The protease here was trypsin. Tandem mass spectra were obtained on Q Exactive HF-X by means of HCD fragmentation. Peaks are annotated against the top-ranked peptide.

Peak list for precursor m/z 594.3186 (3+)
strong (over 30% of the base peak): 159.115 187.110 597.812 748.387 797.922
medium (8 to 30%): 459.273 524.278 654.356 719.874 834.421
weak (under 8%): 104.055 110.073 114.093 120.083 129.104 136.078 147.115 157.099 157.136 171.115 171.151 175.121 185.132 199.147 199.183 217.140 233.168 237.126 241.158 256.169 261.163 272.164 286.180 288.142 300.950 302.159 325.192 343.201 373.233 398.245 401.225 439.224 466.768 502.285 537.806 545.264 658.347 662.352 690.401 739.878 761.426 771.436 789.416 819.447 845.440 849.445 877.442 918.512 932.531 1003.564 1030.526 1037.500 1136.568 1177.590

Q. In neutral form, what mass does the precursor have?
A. M = (m/z − 1.00728) × 3 = 1779.934 Da.

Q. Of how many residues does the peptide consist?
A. It has 16 residues.

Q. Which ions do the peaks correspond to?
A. y1 +R = 175.121; y4 +ING = 459.273; y7 +PYD = 834.421; y9^2 +GR = 524.278; y10^2 +F = 597.812; y11^2 +I = 654.356; y12^2 +M = 719.874; y13^2 +G = 748.387; y14^2 +V = 797.922; b2 +SV = 187.110; b3 +V = 286.180; b4 +G = 343.201; y9-NH3 = 1030.526; y10-NH3 = 1177.590; y13-NH3^2 = 739.878; y14-NH3^2 = 789.416; b4-H2O = 325.192; a2 = 159.115; int. VG-CO = 129.104; int. VG = 157.099; int. VV-CO = 171.151; int. VV = 199.147; int. IF-CO = 233.168; int. VVG = 256.169; int. IF = 261.163; int. VGM = 288.142; int. GMI = 302.159; int. VGMI = 401.225; M immonium = 104.055; F immonium = 120.083; Y immonium = 136.078

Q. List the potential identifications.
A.
1. SVVGMIFGRPYDINGR | 99%

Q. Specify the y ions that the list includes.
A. y1, y4, y7, y9, y10, y11, y12, y13 and y14.

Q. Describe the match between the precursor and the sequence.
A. Calc. m/z 594.3103, error +14.0 ppm.

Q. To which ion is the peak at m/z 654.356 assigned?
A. The signal at m/z 654.356 corresponds to y11^2, namely the last 11 residues (IFGRPYDINGR), charge 2+.